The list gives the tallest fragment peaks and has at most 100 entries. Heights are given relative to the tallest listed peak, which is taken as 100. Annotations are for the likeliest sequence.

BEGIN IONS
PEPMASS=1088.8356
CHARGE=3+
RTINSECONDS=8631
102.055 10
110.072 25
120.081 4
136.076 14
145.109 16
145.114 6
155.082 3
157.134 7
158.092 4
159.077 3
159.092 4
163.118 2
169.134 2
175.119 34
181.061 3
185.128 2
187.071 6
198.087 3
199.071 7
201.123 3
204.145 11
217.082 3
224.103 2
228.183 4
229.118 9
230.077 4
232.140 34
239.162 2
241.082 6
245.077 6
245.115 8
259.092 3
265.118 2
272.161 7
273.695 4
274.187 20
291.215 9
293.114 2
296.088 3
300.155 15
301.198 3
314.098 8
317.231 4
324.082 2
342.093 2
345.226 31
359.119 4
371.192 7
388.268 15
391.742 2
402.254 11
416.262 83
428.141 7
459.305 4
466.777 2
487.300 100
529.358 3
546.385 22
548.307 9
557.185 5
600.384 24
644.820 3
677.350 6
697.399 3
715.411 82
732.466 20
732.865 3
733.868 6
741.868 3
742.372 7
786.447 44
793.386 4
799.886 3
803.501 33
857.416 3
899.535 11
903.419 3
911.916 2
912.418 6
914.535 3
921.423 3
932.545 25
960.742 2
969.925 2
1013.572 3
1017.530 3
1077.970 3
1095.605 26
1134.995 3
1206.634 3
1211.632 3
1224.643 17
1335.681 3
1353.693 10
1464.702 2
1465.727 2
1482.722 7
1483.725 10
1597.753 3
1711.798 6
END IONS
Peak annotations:
| m/z | ion |
|---|---|
| 175.119 | y1 +R |
| 274.187 | y2 +V |
| 546.385 | y3 +K[iTRAQ4plex] |
| 273.695 | y3++ |
| 732.466 | y4 +W |
| 803.501 | y5 +A |
| 402.254 | y5++ |
| 932.545 | y6 +E |
| 466.777 | y6++ |
| 1095.605 | y7 +Y |
| 548.307 | y7++ |
| 1224.643 | y8 +E |
| 1353.693 | y9 +E |
| 677.350 | y9++ |
| 1482.722 | y10 +E |
| 741.868 | y10++ |
| 1597.753 | y11 +D |
| 1711.798 | y12 +N |
| 232.140 | b1 +[iTRAQ4plex]-S |
| 345.226 | b2 +L |
| 416.262 | b3 +A |
| 487.300 | b4 +A |
| 600.384 | b5 +L |
| 715.411 | b6 +D |
| 786.447 | b7 +A |
| 899.535 | b8 +L |
| 1013.572 | b9 +N |
| 158.092 | y1-NH3 |
| 529.358 | y3-NH3 |
| 914.535 | y6-H2O |
| 1206.634 | y8-H2O |
| 1335.681 | y9-H2O |
| 732.865 | y10-H2O++ |
| 911.916 | y13-H2O++ |
| 912.418 | y13-NH3++ |
| 969.925 | y14-NH3++ |
| 697.399 | b6-H2O |
| 1211.632 | b11-H3PO4 |
| 204.145 | a1 |
| 317.231 | a2 |
| 388.268 | a3 |
| 459.305 | a4 |
| 157.134 | int LA-CO |
| 159.077 | int DA-CO |
| 185.128 | int LA |
| 187.071 | int DA |
| 201.123 | int LD-CO |
| 217.082 | int DE-CO |
| 229.118 | int LD |
| 230.077 | int ND |
| 241.082 | int EE-H2O |
| 245.077 | int DE |
| 259.092 | int EE |
| 265.118 | int EY-CO |
| 293.114 | int EY |
| 300.155 | int ALD |
| 359.119 | int DEN |
| 371.192 | int AALD |
| 102.055 | imm E |
| 136.076 | imm Y |
| 159.092 | imm W |
| 145.109 | cleaved tag |
| 1483.725 | y10 M+1 |
Leading candidate: [iTRAQ4plex]-SLAALDALNT[Phospho]DDENDEEEYEAWK[iTRAQ4plex]VR, 0.99
Modifications: an iTRAQ 4-plex tag on the N-terminus, phosphorylation on T10 and an iTRAQ 4-plex tag on K23
Molecular formula: C131[13C]6H211N34[15N]2O54P
Precursor mass error: +3.0 ppm
Intensity explained: 84%
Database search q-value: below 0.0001
Measured neutral mass: 3263.485 Da
Stretches of unproven order: T10-E13

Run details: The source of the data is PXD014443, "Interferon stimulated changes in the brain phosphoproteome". Origin (species): Mus musculus. Digest: trypsin. Acquisition instrument: Q Exactive.